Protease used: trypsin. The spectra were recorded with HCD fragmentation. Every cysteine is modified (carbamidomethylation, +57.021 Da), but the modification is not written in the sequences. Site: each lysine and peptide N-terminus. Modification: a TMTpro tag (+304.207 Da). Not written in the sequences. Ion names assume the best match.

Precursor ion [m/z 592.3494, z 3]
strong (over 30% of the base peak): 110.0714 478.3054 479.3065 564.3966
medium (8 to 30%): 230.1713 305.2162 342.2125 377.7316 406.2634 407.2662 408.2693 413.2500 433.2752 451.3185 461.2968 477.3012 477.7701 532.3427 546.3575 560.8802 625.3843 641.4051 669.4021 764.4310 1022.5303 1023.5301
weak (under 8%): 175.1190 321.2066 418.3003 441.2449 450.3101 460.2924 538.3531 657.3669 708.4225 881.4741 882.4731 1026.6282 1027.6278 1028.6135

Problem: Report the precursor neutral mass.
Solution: 1774.026 Da. Working: subtract the proton mass 1.00728 from the m/z, then multiply by 3.

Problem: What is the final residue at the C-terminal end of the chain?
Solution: K, that is, lysine.

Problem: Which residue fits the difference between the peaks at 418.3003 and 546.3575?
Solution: Observed difference: 128.0572. Matching residue: glutamine (Q). Residue mass: 128.0586.

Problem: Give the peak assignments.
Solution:
y1: 451.3185
y3: 708.4225
b1: 418.3003
b2: 546.3575
b3++: 342.2125
b4++: 377.7316
b5++: 413.2500
b6++: 477.7701
immonium H: 110.0714
tag ion: 305.2162

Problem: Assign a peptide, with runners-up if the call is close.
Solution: LQHAAELEQK, 99%

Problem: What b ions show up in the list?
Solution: b1, b2, b3, b4, b5 and b6.

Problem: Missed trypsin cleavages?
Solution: Zero missed sites.

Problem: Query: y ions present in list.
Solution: y1 and y3.